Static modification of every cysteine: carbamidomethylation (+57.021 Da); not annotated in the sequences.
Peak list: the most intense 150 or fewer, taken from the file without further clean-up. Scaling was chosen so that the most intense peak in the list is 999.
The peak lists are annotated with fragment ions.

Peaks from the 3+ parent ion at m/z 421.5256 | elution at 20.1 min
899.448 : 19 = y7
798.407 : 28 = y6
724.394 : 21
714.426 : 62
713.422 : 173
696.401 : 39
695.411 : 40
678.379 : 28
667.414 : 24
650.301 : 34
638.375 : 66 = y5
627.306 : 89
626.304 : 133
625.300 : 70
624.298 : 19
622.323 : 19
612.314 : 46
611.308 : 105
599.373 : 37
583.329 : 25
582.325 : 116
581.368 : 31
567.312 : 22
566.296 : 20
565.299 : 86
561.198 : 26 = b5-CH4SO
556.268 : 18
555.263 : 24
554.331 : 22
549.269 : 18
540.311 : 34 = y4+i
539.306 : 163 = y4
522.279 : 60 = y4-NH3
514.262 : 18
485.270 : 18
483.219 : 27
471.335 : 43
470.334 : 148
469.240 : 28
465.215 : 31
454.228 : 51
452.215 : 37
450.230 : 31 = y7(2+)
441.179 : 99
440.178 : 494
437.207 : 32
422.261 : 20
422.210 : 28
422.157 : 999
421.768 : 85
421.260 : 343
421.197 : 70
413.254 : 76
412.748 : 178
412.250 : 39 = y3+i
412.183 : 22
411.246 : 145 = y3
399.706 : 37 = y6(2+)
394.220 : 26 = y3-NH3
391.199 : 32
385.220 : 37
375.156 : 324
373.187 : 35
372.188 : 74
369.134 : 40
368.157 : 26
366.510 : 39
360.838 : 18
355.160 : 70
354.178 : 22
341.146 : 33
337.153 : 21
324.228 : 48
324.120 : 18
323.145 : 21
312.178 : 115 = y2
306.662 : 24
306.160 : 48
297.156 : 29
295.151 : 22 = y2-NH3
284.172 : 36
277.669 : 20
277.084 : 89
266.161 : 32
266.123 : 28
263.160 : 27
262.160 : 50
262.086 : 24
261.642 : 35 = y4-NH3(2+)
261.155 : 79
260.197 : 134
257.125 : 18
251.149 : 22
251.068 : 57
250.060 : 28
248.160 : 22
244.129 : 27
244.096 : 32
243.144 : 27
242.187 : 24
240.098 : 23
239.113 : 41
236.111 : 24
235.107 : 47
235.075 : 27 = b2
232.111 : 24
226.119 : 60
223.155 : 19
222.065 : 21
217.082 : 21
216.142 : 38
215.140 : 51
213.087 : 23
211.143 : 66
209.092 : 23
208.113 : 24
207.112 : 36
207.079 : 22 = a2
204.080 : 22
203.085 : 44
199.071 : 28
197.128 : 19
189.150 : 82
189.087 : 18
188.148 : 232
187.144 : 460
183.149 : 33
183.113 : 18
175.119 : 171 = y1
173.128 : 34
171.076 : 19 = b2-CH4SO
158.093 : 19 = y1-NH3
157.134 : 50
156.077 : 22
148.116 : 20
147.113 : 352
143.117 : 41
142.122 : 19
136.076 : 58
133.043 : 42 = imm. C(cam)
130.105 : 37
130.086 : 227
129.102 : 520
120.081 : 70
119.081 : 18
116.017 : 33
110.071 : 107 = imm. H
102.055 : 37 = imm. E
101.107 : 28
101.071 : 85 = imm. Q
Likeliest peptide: M(+15.99)SETCVQVHR
Certainty: 99%
Other contenders: none
Formula: C49H83N17O18S2
Monoisotopic mass: 1261.5543 Da
Error: +0.5 ppm
Protein: Pancreatic secretory granule membrane major glycoprotein GP2 (GP2, P55259)
Species: Homo sapiens
Neutral mass: 1261.555 Da
Probable co-eluting peptide: KNEPIIK [z=2] - 147.11 y1 | 243.14 b2 | 260.20 y2 | 372.19 b3 | 469.24 b4 | 470.33 y4 | 582.33 b5 | 599.37 y5 | 695.41 b6 | 713.42 y6

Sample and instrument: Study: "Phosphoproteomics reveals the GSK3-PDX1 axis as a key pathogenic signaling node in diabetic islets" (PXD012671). The study covers Homo sapiens and Mus musculus. Sample details: material: pancreatic islets. Protease: trypsin. Instrument: Q Exactive; fragmentation: HCD.